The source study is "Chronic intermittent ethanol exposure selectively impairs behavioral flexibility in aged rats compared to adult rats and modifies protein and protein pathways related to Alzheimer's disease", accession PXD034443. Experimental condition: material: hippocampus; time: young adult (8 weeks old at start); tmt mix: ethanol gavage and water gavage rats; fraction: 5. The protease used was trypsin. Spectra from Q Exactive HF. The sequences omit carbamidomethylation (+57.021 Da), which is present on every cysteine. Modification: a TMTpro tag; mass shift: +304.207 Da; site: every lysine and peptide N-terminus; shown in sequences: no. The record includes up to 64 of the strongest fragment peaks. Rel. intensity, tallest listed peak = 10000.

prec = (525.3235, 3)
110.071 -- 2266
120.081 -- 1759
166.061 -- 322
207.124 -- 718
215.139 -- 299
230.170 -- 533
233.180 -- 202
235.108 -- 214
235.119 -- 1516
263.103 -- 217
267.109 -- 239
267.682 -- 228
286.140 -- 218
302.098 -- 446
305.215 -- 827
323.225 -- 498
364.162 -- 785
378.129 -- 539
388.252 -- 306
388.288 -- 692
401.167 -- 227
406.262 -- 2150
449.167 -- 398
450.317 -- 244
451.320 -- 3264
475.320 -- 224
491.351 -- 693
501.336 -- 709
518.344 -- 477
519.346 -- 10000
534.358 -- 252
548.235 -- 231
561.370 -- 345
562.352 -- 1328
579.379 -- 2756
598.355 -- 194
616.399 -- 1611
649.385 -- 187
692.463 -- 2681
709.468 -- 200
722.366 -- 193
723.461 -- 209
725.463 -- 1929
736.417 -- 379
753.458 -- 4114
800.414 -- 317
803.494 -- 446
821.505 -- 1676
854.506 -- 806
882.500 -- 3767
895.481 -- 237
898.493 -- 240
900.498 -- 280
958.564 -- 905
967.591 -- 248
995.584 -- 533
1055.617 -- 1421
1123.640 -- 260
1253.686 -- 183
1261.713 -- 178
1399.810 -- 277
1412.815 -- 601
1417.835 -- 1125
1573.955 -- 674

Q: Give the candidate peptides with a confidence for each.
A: {"TIPHEIQK": "99%"}

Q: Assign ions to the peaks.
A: y(1) at 451.320; y(2) at 579.379; y(3) at 692.463; y(4) at 821.505; y(5) at 958.564; y(6) at 1055.617; b(1) at 406.262; b(2) at 519.346; b(3) at 616.399; b(4) at 753.458; b(5) at 882.500; b(6) at 995.584; b(7) at 1123.640; y(2)-H2O at 561.370; y(2)-NH3 at 562.352; y(4)-H2O at 803.494; b(2)-H2O at 501.336; a(2) at 491.351; a(4) at 725.463; a(5) at 854.506; a(6) at 967.591; precursor at 1573.955; int. PH-CO at 207.124; int. PH at 235.119; int. HE at 267.109; int. PHE at 364.162; H immonium at 110.071; tag ion at 305.215

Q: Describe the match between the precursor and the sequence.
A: Taking 525.3234 as the calculated m/z, the error equals +0.1 ppm.